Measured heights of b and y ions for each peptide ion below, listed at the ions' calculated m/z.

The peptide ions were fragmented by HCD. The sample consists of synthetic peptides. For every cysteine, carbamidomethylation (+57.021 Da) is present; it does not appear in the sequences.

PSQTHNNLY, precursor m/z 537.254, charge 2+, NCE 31
182.081;19% <y1>|185.092;7% <b2>|295.165;7% <y2>|313.151;2% <b3>|333.154;12% <b6²⁺>|390.175;100% <b7²⁺>|414.198;2% <b4>|446.717;16% <b8²⁺>|
523.251;3% <y4>|551.257;4% <b5>|660.310;3% <y5>|665.300;4% <b6>|761.358;3% <y6>|779.343;12% <b7>|889.416;2% <y7>|892.427;3% <b8>|
976.448;6% <y8>

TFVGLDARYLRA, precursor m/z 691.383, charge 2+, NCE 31
249.123;51% <b2>|348.192;11% <b3>|375.224;100% <y6²⁺>|405.213;6% <b4>|432.738;5% <y7²⁺>|517.791;4% <y9²⁺>|518.297;5% <b5>|522.303;6% <y4>|
567.325;13% <y10²⁺>|633.324;5% <b6>|640.859;5% <y11²⁺>|646.859;24% <b11²⁺>|749.442;11% <y6>|864.469;5% <y7>|1034.574;4% <y9>|1136.610;4% <b10>

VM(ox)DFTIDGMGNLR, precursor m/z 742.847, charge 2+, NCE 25
175.119;7% <y1>|247.111;34% <b2>|288.203;6% <y2>|362.138;38% <b3>|459.267;21% <y4>|509.206;18% <b4>|590.308;6% <y5>|610.254;9% <b5>|
647.329;40% <y6>|693.313;12% <y12²⁺>|723.338;4% <b6>|762.356;65% <y7>|838.365;8% <b7>|875.440;42% <y8>|976.488;72% <y9>|1123.556;32% <y10>|
1238.583;100% <y11>

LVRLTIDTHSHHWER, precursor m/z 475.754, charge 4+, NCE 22
314.154;38% <y4²⁺>|363.837;100% <y8³⁺>|426.199;12% <y6²⁺>|470.925;12% <b12³⁺>|490.241;25% <y3>|494.728;25% <y7²⁺>|545.252;25% <y8²⁺>|563.285;25% <y13³⁺>|
583.393;25% <b5>|596.308;38% <y14³⁺>|602.766;75% <y9²⁺>|637.354;25% <b11²⁺>|659.308;12% <y10²⁺>|811.504;38% <b7>

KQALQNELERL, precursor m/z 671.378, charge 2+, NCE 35
132.102;1% <y1>|257.161;14% <b2>|288.203;18% <y2>|328.198;11% <b3>|417.246;12% <y3>|441.282;5% <b4>|530.330;15% <y4>|569.341;2% <b5>|
605.831;2% <b10²⁺>|659.372;9% <y5>|773.415;28% <y6>|812.426;2% <b7>|901.474;47% <y7>|1014.558;36% <y8>|1054.553;1% <b9>|1085.595;100% <y9>|
1213.654;39% <y10>

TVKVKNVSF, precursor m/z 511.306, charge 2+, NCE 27
166.086;21% <y1>|201.123;41% <b2>|253.118;38% <y2>|329.218;5% <b3>|335.716;1% <b6²⁺>|352.187;2% <y3>|385.250;9% <b7²⁺>|411.248;100% <y7²⁺>|
428.287;13% <b4>|428.766;30% <b8²⁺>|460.782;10% <y8²⁺>|466.230;2% <y4>|556.382;4% <b5>|594.325;19% <y5>|670.425;4% <b6>|693.393;38% <y6>|
769.493;23% <b7>|821.488;84% <y7>|856.525;9% <b8>|920.556;1% <y8>

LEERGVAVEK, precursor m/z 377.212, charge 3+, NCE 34
147.113;100% <y1>|243.134;10% <b2>|276.155;47% <y2>|375.224;14% <y3>|379.730;9% <y7²⁺>|444.251;39% <y8²⁺>|446.261;17% <y4>|508.772;60% <y9²⁺>|
528.278;2% <b4>|545.329;1% <y5>|585.299;2% <b5>|602.351;6% <y6>|684.367;3% <b6>|755.405;12% <b7>|854.473;2% <b8>

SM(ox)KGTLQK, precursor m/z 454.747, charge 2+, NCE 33
147.113;75% <y1>|235.075;22% <b2>|275.171;18% <y2>|337.713;19% <y6²⁺>|363.170;3% <b3>|388.255;10% <y3>|411.231;12% <y7²⁺>|489.303;11% <y4>|
521.239;13% <b5>|546.325;88% <y5>|634.323;13% <b6>|674.420;100% <y6>|762.381;4% <b7>

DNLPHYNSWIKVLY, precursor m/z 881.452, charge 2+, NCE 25
182.081;1% <y1>|230.077;13% <b2>|295.165;6% <y2>|343.161;6% <b3>|394.234;3% <y3>|522.329;14% <y4>|564.249;2% <b9²⁺>|577.273;4% <b5>|
620.791;3% <b10²⁺>|635.413;3% <y5>|661.848;1% <y10²⁺>|684.838;7% <b11²⁺>|710.375;30% <y11²⁺>|734.373;100% <b12²⁺>|740.336;4% <b6>|766.917;5% <y12²⁺>|
790.915;73% <b13²⁺>|823.938;6% <y13²⁺>|854.379;3% <b7>|908.524;1% <y7>|941.411;3% <b8>|1022.567;2% <y8>|1127.490;7% <b9>|1185.630;2% <y9>|
1240.575;25% <b10>|1368.670;3% <b11>|1419.742;2% <y11>